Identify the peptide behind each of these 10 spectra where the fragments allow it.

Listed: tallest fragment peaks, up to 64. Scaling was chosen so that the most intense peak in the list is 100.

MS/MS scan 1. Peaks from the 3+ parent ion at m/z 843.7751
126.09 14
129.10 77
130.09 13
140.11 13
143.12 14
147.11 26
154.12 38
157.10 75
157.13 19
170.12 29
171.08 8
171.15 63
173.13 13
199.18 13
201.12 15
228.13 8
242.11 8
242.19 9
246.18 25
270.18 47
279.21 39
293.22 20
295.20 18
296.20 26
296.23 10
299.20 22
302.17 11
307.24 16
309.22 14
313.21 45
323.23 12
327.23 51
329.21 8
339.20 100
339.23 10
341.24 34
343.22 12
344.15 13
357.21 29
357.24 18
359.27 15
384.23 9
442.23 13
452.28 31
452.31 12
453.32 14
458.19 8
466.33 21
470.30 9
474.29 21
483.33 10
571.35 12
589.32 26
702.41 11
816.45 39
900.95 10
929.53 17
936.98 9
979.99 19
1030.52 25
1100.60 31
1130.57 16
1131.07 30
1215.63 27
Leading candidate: (carb)-LISLTSALDDNKDGNINIDDLVK
ID confidence: 0.90
Elemental formula: C107H181N29O41 | Explained intensity: 55% | Backbone bonds with an ion: 16 of 22 | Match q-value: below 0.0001
Matched peaks: {"a(1)": 129.10, "y(1)-NH3": 130.09, "y(1)": 147.11, "b(1)": 157.10, "int. IS-CO": 173.13, "int. IS": 201.12, "int. NI": 228.13, "a(2)": 242.19, "y(2)": 246.18, "b(2)": 270.18, "int. SLT": 302.17, "b(3)-H2O": 339.20, "int. LDD": 344.15, "b(3)": 357.21, "y(3)": 359.27, "b(4)-H2O": 452.28, "int. LDDN": 458.19, "b(4)": 470.30, "y(4)": 474.29, "b(5)": 571.35, "y(5)": 589.32, "y(6)": 702.41, "y(7)": 816.45, "y(16)²⁺": 900.95, "y(8)": 929.53, "y(18)²⁺": 979.99, "y(19)²⁺": 1030.52, "y(10)": 1100.60, "y(21)²⁺": 1130.57, "y(21)²⁺ isotope": 1131.07, "y(11)": 1215.63}

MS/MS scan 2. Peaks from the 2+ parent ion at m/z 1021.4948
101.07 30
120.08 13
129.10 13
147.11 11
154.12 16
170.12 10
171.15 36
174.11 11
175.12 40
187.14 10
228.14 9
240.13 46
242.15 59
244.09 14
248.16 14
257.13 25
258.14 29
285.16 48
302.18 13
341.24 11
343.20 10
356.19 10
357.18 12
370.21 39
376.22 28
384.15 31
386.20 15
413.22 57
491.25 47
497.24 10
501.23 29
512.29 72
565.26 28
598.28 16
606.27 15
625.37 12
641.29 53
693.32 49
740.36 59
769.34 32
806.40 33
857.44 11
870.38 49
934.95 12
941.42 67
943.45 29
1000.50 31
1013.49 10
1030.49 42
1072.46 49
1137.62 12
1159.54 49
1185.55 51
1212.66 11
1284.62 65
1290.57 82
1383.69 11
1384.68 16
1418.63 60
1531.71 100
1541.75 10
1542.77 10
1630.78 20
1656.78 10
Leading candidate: (carb)-TIQDGTVVLMATYDDGATK
ID confidence: 0.85
Elemental formula: C86H140N22O33S | Explained intensity: 41% | Backbone bonds with an ion: 15 of 18 | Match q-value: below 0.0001
Matched peaks: {"imm. Q": 101.07, "y(1)-H2O": 129.10, "y(1)": 147.11, "b(2)-H2O": 240.13, "int. DGA": 244.09, "y(2)": 248.16, "b(2)": 258.14, "int. IQD": 357.18, "y(4)": 376.22, "b(3)": 386.20, "y(5)": 491.25, "b(4)": 501.23, "y(6)": 606.27, "b(6)-H2O": 641.29, "b(7)-H2O": 740.36, "y(7)": 769.34, "b(8)": 857.44, "y(8)": 870.38, "y(9)": 941.42, "y(10)": 1072.46, "y(11)": 1185.55, "y(12)": 1284.62, "y(13)": 1383.69, "y(13) isotope": 1384.68, "y(15)": 1541.75, "y(16)": 1656.78}

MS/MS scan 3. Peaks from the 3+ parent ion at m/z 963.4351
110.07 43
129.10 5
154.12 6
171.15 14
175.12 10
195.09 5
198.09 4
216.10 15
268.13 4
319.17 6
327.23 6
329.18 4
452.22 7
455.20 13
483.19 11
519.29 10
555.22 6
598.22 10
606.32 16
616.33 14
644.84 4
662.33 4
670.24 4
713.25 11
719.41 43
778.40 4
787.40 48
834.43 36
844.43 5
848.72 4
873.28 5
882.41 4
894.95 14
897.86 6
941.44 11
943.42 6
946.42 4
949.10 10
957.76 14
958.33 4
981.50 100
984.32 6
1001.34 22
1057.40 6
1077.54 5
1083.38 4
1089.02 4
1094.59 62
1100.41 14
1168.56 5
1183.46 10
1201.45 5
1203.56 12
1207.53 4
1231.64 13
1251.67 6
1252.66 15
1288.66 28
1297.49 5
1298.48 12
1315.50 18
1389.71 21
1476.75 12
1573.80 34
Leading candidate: (carb)-SNTHDDC(cam)QVTNPSTGHLFDLSSLSGR
ID confidence: 0.65
Matched peaks: {"imm. H": 110.07, "y(1)": 175.12, "int. GH": 195.09, "int. NT-H2O": 198.09, "int. NT": 216.10, "y(3)": 319.17, "int. QVT": 329.18, "a(4)": 455.20, "b(4)": 483.19, "y(5)": 519.29, "b(5)": 598.22, "y(6)": 606.32, "y(11)²⁺": 616.33, "y(12)²⁺": 644.84, "b(6)": 713.25, "y(7)": 719.41, "y(15)-H2O²⁺": 778.40, "y(15)²⁺": 787.40, "y(8)": 834.43, "y(16)²⁺": 844.43, "b(7)": 873.28, "y(17)²⁺": 894.95, "b(16)²⁺": 897.86, "precursor-NH3³⁺": 957.76, "y(9)": 981.50, "b(8)-NH3": 984.32, "b(8)": 1001.34, "b(9)-NH3": 1083.38, "y(10)": 1094.59, "b(9)": 1100.41, "b(10)": 1201.45, "y(22)²⁺": 1203.56, "y(11)": 1231.64, "y(12)": 1288.66, "b(11)-H2O": 1297.49, "b(11)-NH3": 1298.48, "b(11)": 1315.50, "y(13)": 1389.71, "y(14)": 1476.75, "y(15)": 1573.80}

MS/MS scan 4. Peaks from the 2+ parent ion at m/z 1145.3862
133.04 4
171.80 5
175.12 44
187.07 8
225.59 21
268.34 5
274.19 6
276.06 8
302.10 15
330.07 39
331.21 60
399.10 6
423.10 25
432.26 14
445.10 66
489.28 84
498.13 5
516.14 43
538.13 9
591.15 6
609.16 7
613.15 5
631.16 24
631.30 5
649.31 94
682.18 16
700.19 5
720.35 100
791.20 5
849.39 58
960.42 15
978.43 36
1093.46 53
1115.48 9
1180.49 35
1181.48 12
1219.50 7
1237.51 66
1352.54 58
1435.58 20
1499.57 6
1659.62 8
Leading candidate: C(pyrocam)DADADC(cam)M(ox)DGSDEEAC(cam)GTGVR
ID confidence: 0.70
Matched peaks: {"imm. C(cam)": 133.04, "y(1)": 175.12, "int. DA": 187.07, "y(2)": 274.19, "int. DC(cam)": 276.06, "int. DAD": 302.10, "b(3)": 330.07, "y(3)": 331.21, "int. DC(cam)M(ox)": 423.10, "y(4)": 432.26, "b(4)": 445.10, "y(5)": 489.28, "b(5)-H2O": 498.13, "b(5)": 516.14, "int. DC(cam)M(ox)D": 538.13, "b(6)-H2O": 613.15, "b(6)": 631.16, "y(6)-H2O": 631.30, "y(6)": 649.31, "y(7)": 720.35, "b(7)": 791.20, "y(8)": 849.39, "y(9)-H2O": 960.42, "y(9)": 978.43, "y(10)": 1093.46, "y(11)": 1180.49, "y(12)-H2O": 1219.50, "y(12)": 1237.51, "y(13)": 1352.54, "y(14)-CH4SO": 1435.58, "y(14)": 1499.57, "y(15)": 1659.62}

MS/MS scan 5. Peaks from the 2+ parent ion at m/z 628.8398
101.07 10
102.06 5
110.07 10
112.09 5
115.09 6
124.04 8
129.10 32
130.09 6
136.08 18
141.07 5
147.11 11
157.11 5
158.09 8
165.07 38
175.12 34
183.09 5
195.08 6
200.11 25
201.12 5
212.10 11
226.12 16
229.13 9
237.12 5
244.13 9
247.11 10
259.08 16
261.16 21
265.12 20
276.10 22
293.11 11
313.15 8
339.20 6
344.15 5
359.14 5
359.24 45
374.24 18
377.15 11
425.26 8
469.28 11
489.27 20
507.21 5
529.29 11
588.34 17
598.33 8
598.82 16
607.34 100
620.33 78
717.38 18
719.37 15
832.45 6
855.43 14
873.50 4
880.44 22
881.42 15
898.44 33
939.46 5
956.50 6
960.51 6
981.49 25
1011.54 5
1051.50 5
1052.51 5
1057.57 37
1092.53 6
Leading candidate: (carb)-RPGAISTGDIAR
ID confidence: 0.85
Elemental formula: C51H89N19O18 | Explained intensity: 46% | Backbone bonds with an ion: 6 of 11 | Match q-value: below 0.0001
Matched peaks: {"imm. R-NH3": 112.09, "y(1)-H2O": 157.11, "y(1)-NH3": 158.09, "y(1)": 175.12, "b(1)": 200.11, "int. IS": 201.12, "int. PGA": 226.12, "y(2)-NH3": 229.13, "int. PGAI": 339.20, "y(3)": 359.24, "y(11)²⁺": 529.29, "b(6)-H2O": 607.34, "precursor-NH3²⁺": 620.33, "y(7)": 719.37, "y(8)": 832.45, "b(9)-NH3": 881.42, "b(9)": 898.44, "y(10)": 960.51, "y(11)": 1057.57}

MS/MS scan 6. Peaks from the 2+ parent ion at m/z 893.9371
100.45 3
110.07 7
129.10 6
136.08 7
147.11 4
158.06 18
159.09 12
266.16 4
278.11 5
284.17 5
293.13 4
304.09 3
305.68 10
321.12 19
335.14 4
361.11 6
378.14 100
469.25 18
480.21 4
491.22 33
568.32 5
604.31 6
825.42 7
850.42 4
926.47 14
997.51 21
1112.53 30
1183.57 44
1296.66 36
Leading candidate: (carb)-NYGILADATEQVGQHK
ID confidence: 0.85
Elemental formula: C76H119N23O27 | Explained intensity: 90% | Backbone bonds with an ion: 13 of 15 | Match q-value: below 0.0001
Matched peaks: {"imm. H": 110.07, "y(1)-H2O": 129.10, "imm. Y": 136.08, "y(1)": 147.11, "b(1)": 158.06, "y(2)-H2O": 266.16, "y(2)": 284.17, "a(2)": 293.13, "b(2)-NH3": 304.09, "b(2)": 321.12, "b(3)-NH3": 361.11, "b(3)": 378.14, "y(4)": 469.25, "b(4)": 491.22, "y(5)": 568.32, "b(5)": 604.31, "y(7)": 825.42, "y(8)": 926.47, "y(9)": 997.51, "y(10)": 1112.53, "y(11)": 1183.57, "y(12)": 1296.66}

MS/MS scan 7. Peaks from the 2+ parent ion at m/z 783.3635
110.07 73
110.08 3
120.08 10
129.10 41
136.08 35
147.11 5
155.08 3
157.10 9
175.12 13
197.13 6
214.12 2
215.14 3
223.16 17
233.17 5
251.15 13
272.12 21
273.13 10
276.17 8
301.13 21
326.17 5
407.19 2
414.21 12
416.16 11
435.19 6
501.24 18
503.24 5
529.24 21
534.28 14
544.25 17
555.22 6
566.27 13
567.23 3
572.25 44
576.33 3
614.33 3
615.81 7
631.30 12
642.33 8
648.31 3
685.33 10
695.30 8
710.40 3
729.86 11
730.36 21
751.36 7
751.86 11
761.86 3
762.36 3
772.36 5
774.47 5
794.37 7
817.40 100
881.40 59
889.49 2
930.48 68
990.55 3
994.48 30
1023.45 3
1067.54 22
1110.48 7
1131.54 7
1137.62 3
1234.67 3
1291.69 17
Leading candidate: (carb)-LDYHISVQNM(ox)MR
ID confidence: 0.50
Other candidates: (carb)-LDYHISVQNMM(ox)R (0.40)
Same sequence; the site is what is uncertain.
Matched peaks for the leading candidate: {"imm. H": 110.07, "a(1)": 129.10, "imm. Y": 136.08, "b(1)": 157.10, "y(1)": 175.12, "int. HI-CO": 223.16, "int. HI": 251.15, "b(2)": 272.12, "int. YH-CO": 273.13, "int. YH": 301.13, "a(3)": 407.19, "int. YHI": 414.21, "int. DYH": 416.16, "b(3)": 435.19, "int. YHIS": 501.24, "y(4)-CH4SO": 503.24, "int. DYHI": 529.24, "y(9)-CH4SO²⁺": 534.28, "a(4)": 544.25, "y(9)²⁺": 566.27, "y(4)": 567.23, "b(4)": 572.25, "y(5)-CH4SO": 631.30, "b(5)": 685.33, "y(5)": 695.30, "y(6)-CH4SO": 730.36, "precursor-CH4SO²⁺": 751.36, "precursor-CH4SO²⁺ isotope": 751.86, "b(6)": 772.36, "y(6)": 794.37, "y(7)-CH4SO": 817.40, "y(7)": 881.40, "y(8)-CH4SO": 930.48, "y(8)": 994.48, "y(9)-CH4SO": 1067.54, "y(9)": 1131.54}

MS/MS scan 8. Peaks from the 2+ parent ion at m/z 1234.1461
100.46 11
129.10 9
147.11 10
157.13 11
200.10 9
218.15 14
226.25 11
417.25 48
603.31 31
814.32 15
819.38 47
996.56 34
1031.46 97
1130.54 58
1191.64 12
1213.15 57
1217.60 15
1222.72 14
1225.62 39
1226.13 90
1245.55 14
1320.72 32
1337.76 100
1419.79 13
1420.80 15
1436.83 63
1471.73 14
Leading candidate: no reliable match

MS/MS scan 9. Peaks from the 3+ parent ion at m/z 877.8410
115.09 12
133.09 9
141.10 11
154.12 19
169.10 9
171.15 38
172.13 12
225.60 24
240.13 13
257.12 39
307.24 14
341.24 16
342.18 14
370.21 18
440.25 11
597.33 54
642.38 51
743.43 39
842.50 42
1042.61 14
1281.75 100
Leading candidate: (carb)-VGGINLLTAGALAGVPAASLVTPADVIK
ID confidence: 0.40
Matched peaks: {"a(1)": 115.09, "int. PA-CO": 141.10, "int. PA": 169.10, "int. PAA": 240.13, "b(3)": 257.12, "int. GGIN": 342.18, "b(4)": 370.21, "int. PAASL": 440.25, "b(6)": 597.33, "y(6)": 642.38, "y(7)": 743.43, "y(8)": 842.50, "y(10)": 1042.61, "y(13)": 1281.75}

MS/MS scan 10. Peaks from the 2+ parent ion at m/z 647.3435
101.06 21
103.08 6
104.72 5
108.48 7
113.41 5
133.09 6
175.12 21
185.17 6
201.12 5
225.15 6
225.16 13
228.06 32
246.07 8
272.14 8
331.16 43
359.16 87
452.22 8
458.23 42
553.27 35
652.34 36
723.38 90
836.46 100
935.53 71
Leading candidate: (carb)-SDIVIAVTYNR
ID confidence: 0.90
Elemental formula: C56H92N16O19 | Explained intensity: 89% | Backbone bonds with an ion: 8 of 10 | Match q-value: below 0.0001
Matched peaks: {"y(1)": 175.12, "int. VT": 201.12, "b(2)-H2O": 228.06, "b(2)": 246.07, "y(2)-NH3": 272.14, "a(3)": 331.16, "b(3)": 359.16, "y(3)": 452.22, "b(4)": 458.23, "y(4)": 553.27, "y(5)": 652.34, "y(6)": 723.38, "y(7)": 836.46, "y(8)": 935.53}

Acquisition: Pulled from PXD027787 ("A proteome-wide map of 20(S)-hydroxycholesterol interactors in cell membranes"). Organism(s): Mus musculus. A biotinylated, photoreactive chemoproteomics probe mimicking the osteogenic oxysterol 20(S)-hydroxycholesterol was used to map its protein interactors in membranes of living mouse fibroblasts. Probe pulldowns with competition by 20(S)-hydroxycholesterol and related sterols were quantified by TMT multiplexing or label-free analysis. The sample: strain: NIH3T3; material: cell lysate; extract: biotinylated 20(S)-hydroxycholesterol probe pulldown. Digest: trypsin. Fragment ions were generated by HCD.